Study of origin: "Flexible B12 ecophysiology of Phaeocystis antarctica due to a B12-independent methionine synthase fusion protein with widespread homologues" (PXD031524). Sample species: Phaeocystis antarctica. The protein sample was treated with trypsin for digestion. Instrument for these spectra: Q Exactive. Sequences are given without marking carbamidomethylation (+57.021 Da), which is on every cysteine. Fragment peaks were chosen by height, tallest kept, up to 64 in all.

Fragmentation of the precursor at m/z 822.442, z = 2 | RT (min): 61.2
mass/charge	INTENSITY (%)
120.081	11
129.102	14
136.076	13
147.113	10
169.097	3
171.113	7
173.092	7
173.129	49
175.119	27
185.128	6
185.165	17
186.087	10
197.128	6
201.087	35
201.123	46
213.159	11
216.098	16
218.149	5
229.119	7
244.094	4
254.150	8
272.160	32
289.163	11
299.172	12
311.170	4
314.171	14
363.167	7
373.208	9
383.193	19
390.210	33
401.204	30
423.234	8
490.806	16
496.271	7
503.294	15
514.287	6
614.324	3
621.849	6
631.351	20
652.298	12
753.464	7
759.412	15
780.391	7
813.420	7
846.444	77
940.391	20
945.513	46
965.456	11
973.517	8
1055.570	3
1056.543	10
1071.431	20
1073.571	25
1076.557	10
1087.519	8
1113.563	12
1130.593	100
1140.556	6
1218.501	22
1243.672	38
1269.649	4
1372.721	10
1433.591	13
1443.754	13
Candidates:
  SIAELGQVSQQITNR, 0.99
PTMs: none | Calculated monoisotopic mass: 1642.8638 Da | Share of listed intensity explained: 71% | Cleavages seen: 13 of 14 | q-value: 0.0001 | Source protein: Uncharacterized protein (PANT1444_LOCUS3508, A0A7S0H9H3) | Precursor neutral mass: 1642.869 Da | Stretches of unproven order: S1-I2
Annotation: 1130.593 -> y10; 846.444 -> y7; 173.129 -> a2; 201.123 -> b2; 945.513 -> y8; 1243.672 -> y11; 201.087 -> internal AE; 390.210 -> y3; 272.160 -> b3; 401.204 -> b4; 175.119 -> y1; 1073.571 -> y9; 631.351 -> y5; 383.193 -> b4-H2O; 216.098 -> internal SQ; 503.294 -> y4; 759.412 -> y6; 314.171 -> internal IAE; 1443.754 -> y13; 299.172 -> internal LGQ; 1113.563 -> y10-NH3; 289.163 -> y2; 1056.543 -> y9-NH3; 186.087 -> internal GQ; 1372.721 -> y12; 373.208 -> a4; 254.150 -> b3-H2O; 173.092 -> internal AE-CO; 171.113 -> internal LG; 185.128 -> internal IA; 514.287 -> b5; 614.324 -> y5-NH3
Another precursor seems to contribute: VISQFMCQGGDFTR, charge 2, m/z 823.38; its peaks: 213.159 -> b2; 423.234 -> y3; 940.391 -> y8; 1071.431 -> y9; 1218.501 -> y10; 1433.591 -> y12